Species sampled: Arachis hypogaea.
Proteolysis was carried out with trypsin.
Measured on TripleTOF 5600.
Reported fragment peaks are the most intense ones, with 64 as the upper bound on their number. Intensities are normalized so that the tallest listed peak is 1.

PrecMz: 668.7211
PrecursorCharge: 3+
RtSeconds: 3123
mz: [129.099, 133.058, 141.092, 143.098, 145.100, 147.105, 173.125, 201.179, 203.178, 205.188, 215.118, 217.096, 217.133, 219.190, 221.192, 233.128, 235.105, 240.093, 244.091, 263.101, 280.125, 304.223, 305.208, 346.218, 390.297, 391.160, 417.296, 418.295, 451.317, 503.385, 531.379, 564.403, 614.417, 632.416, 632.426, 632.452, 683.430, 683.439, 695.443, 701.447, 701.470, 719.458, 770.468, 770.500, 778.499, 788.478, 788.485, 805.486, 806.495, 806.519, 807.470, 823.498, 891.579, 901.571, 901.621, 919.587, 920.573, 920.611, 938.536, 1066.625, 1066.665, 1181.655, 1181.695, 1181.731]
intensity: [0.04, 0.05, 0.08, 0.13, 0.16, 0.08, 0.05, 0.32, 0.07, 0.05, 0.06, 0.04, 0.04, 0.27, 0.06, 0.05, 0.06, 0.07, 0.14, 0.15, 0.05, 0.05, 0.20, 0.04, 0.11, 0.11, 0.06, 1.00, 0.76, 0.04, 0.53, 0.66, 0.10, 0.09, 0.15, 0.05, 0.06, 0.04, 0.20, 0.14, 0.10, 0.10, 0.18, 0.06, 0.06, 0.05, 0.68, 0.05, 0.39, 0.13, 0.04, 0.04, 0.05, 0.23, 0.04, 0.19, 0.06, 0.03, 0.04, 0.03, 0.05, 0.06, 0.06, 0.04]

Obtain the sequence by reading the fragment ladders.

The 3+ precursor ion, m/z 668.7211, has neutral mass 2003.141 Da.

y ions in order from the C-terminus, measured from water plus a proton (19.018):
y1 451.317: +432.299 = K(+304.21)
y2 564.403: +113.086 = L/I
y3 695.443: +131.040 = M
y4 823.498: +128.055 = Q
y5 938.536: +115.038 = D
From the end of the y ladder to the whole peptide (MH+): 1065.61 = an unread stretch

Start at 1.007 (a proton) and follow the b series from the N-terminus:
b1 418.295: +417.288 = L/I with the terminal +304.21
b2 531.379: +113.084 = L/I
b3 632.426: +101.047 = T
b4 719.458: +87.032 = S
b5 806.495: +87.037 = S
b6 919.587: +113.092 = L/I

The complement of y 938.536 lies 147.03 from b 919.587: F

The assignment is [+304.2054]-IITSSIFDQMLK[+304.2054], and calculation gives its mass as 2003.159 Da. Note that the steps do not separate L from I.

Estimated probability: 99%
Fragment matches:
ion	m/z
b1+	418.295
y1+	451.317
b5-H2O+	788.485
y2+	564.403
b2+	531.379
b5+	806.495
b6-H2O+	901.571
y3+	695.443
b6+	919.587
int(FD)	263.101
b3+	632.426
int(DQ)	244.091
b4-H2O+	701.447
int(FDQ)	391.160
a1+	390.297
b3-H2O+	614.417
b4+	719.458
int(FD-CO)	235.105
b8+	1181.655
a5+	778.499
y4-H2O+	805.486
a6+	891.579
y5+	938.536
a2+	503.385
y4+	823.498
b7+	1066.625